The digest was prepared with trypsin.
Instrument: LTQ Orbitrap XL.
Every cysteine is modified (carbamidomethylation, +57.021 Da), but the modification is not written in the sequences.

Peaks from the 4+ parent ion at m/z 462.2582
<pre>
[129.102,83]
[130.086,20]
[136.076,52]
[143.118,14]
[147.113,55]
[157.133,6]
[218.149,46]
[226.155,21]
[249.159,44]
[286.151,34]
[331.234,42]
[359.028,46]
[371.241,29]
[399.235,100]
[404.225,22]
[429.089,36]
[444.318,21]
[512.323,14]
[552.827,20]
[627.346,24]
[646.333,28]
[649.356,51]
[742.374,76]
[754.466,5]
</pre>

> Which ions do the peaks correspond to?
* 147.113 = y1 +K
* 218.149 = y2 +A
* 331.234 = y3 +L
* 444.318 = y4 +I
* 552.827 = y10++
* 286.151 = b2 +RE
* 399.235 = b3 +I
* 512.323 = b4 +L
* 627.346 = b5 +D
* 742.374 = b6 +D
* 129.102 = y1-H2O
* 130.086 = y1-NH3
* 371.241 = a3
* 226.155 = internal PK
* 136.076 = Imm-Y

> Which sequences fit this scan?
REILDDPKYGSQILAK, confident

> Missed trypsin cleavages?
The chain stayed uncut after R1 and K8, which makes 2.

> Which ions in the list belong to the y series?
y1, y2, y3, y4 and y10.